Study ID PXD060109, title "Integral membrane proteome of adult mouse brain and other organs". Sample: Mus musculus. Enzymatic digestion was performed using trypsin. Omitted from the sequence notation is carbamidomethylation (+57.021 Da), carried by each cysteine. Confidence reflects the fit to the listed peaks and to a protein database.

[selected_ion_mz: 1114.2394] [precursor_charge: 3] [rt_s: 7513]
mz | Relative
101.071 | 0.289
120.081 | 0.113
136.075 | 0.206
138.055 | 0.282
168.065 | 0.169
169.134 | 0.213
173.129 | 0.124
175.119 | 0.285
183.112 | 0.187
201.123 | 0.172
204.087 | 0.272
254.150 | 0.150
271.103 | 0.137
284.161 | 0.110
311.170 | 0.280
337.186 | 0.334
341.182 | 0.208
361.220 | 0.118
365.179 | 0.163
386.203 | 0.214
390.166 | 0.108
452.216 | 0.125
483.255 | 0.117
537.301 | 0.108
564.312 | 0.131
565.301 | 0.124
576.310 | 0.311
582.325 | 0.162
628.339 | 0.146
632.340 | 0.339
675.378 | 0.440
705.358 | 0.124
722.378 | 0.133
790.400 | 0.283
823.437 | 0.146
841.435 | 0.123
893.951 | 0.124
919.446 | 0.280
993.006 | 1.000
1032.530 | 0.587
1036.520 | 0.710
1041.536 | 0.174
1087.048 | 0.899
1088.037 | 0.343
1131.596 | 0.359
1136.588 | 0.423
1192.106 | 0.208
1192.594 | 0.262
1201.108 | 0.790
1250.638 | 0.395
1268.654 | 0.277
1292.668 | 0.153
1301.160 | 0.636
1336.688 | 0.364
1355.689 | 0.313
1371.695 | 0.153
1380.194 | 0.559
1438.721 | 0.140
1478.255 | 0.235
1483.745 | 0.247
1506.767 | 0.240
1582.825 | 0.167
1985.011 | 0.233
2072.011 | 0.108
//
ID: VTQGPVSATVEVTSPTGFVQSHVLEDVSQSVR
Match confidence: 99%
Alternative assignments: -
Monoisotopic mass: 3339.6947 Da
Mass error: +0.5 ppm
Explained intensity: 79%
Cleavages seen: 26 of 31
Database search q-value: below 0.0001
Species: Mus musculus
Order taken from the database: V1-T2, P15-T16, G17-F18, S28-Q29, S30-V31
Fragment assignments:
  993.006 y18²⁺
  1087.048 y20²⁺
  1201.108 y22²⁺
  1036.520 y19²⁺
  1301.160 y24²⁺
  1032.530 y9
  1380.194 y26²⁺
  675.378 y6
  1136.588 y21²⁺
  1250.638 y23²⁺
  1336.688 y25²⁺
  1131.596 y10
  1355.689 y12
  576.310 y5
  101.071 imm. Q
  175.119 y1
  790.400 y7
  311.170 b3-H2O
  919.446 y8
  1268.654 y11
  1192.594 y22-NH3²⁺
  1483.745 y13
  1506.767 y29²⁺
  1478.255 y28²⁺
  1985.011 y18
  386.203 b4
  1192.106 y22-H2O²⁺
  341.182 GPVS internal
  183.112 b2-H2O
  201.123 b2
  1582.825 y14
  582.325 b6
  1371.695 y26-NH3²⁺
  254.150 GPV internal
  823.437 b9-H2O
  722.378 b8-H2O
  564.312 b6-H2O
  893.951 y16²⁺
  173.129 a2
  565.301 b6-NH3
  841.435 b9
  361.220 y3
  483.255 b5
  120.081 imm. F
  284.161 PVS internal